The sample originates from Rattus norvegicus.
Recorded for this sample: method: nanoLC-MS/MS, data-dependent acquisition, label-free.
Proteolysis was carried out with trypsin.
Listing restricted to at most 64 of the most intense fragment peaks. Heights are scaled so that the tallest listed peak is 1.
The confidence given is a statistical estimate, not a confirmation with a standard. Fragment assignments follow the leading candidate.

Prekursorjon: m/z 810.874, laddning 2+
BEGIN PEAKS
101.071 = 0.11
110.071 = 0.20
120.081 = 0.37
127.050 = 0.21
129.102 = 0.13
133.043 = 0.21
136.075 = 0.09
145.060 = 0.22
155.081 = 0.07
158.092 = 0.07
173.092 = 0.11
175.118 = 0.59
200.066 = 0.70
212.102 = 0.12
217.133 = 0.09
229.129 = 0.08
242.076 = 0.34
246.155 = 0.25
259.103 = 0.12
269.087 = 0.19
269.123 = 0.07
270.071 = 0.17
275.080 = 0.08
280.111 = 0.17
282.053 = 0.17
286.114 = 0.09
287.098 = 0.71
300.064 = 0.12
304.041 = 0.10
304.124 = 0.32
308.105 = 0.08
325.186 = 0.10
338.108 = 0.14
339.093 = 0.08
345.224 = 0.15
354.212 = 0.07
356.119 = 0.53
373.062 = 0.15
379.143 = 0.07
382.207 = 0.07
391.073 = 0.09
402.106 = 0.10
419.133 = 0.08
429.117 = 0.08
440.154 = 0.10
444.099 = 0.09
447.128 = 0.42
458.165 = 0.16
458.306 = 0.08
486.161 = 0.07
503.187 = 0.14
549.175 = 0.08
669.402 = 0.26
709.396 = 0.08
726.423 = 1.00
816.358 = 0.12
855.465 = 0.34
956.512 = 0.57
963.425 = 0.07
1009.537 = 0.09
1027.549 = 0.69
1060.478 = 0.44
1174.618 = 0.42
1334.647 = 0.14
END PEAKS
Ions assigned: 120.081 [Imm-F]; 133.043 [Imm-C(cam)]; 145.060 [a1]; 155.081 [GP internal]; 158.092 [y1-NH3]; 173.092 [AT internal]; 175.118 [y1]; 212.102 [PN internal]; 229.129 [y2-NH3]; 246.155 [y2]; 259.103 [a2]; 269.087 [b2-H2O]; 269.123 [GPN internal]; 270.071 [b2-NH3]; 275.080 [NC[Carbamidomethyl] internal]; 280.111 [C[Carbamidomethyl]F-CO internal]; 287.098 [b2]; 308.105 [C[Carbamidomethyl]F internal]; 325.186 [PNL internal]; 345.224 [y3]; 379.143 [C[Carbamidomethyl]FA internal]; 382.207 [GPNL internal]; 419.133 [a3]; 429.117 [b3-H2O]; 447.128 [b3]; 458.306 [y4]; 669.402 [y6]; 709.396 [y7-NH3]; 726.423 [y7]; 855.465 [y8]; 956.512 [y9]; 1009.537 [y10-H2O]; 1027.549 [y10]; 1174.618 [y11]; 1334.647 [y12]
Sequence: [Carbamidomethyl]-DNC[Carbamidomethyl]FATEGPNLVAR [low] or D[Carbamidomethyl]NC[Carbamidomethyl]FATEGPNLVAR [very low]
These differ only in where the modification sits.
Measured neutral mass: 1619.733 Da